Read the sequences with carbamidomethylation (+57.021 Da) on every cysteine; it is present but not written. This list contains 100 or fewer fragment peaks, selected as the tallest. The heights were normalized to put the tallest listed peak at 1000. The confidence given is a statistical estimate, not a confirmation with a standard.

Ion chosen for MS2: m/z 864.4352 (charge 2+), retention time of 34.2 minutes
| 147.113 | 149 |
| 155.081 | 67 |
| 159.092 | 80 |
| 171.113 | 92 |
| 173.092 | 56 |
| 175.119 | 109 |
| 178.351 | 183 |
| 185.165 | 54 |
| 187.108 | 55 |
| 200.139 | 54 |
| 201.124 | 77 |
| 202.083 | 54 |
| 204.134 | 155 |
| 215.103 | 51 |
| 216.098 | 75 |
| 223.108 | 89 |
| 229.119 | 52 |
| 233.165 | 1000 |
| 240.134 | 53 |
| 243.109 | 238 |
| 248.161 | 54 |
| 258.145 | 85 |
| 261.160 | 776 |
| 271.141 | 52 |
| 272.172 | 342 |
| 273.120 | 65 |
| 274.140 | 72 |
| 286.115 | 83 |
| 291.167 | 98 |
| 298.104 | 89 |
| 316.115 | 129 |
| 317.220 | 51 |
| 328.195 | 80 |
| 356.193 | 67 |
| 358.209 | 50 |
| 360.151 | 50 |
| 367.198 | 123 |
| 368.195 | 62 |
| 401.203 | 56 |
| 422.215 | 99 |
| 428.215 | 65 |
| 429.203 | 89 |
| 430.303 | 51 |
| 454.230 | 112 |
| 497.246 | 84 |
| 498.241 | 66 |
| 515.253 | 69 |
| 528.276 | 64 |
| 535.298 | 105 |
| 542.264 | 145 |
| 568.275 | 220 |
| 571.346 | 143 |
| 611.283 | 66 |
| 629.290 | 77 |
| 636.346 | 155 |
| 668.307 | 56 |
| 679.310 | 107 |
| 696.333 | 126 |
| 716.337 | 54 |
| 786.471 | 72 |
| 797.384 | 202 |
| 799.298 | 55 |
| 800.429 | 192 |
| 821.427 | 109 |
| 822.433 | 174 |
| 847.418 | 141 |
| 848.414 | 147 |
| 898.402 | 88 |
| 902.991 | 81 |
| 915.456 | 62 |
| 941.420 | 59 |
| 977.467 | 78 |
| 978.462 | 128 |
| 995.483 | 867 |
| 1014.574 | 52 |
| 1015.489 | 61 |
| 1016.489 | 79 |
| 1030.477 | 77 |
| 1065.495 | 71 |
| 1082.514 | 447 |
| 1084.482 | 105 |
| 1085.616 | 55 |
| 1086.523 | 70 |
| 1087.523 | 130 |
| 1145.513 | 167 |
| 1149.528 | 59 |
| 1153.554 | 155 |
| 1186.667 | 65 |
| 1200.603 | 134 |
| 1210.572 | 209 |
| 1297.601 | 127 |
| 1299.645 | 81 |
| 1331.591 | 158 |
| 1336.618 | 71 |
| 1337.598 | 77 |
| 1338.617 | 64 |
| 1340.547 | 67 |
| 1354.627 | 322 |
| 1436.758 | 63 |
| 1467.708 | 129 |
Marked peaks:
147.11 y1 +K
204.13 y2 +G
367.20 y3 +Y
454.23 y4 +S
568.28 y5 +N
696.33 y6 +Q
797.38 y7 +T
995.48 y9 +PT
498.24 y9^2
1082.51 y10 +S
1153.55 y11 +A
1210.57 y12 +G
1297.60 y13 +S
1354.63 y14 +G
1467.71 y15 +L
261.16 b2 +FL
187.11 y2-NH3
679.31 y6-NH3
977.47 y9-H2O
978.46 y9-NH3
1065.50 y10-NH3
1336.62 y14-H2O
1337.60 y14-NH3
233.17 a2
171.11 internal LG
202.08 internal NS
216.10 internal SGA
240.13 internal LGS-H2O
243.11 internal QN
258.15 internal LGS
273.12 internal GSGA
428.22 internal PTTQ
629.29 internal PTTQNS
Proposed peptides:
1. FLLGSGASPTTQNSYGK, high
PTMs: none | Calculated monoisotopic mass: 1726.8526 Da | Error: +1.9 ppm | Neutral mass: 1726.856 Da | Order not shown by the fragments: F1-L2, P9-T10

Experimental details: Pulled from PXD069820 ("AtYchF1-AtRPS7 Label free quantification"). The sample comes from Arabidopsis thaliana. Sample details: material: whole seedlings; time: 11 days old. Proteolytic enzyme: trypsin. MS2 spectra: HCD, acquired on Orbitrap Fusion Lumos.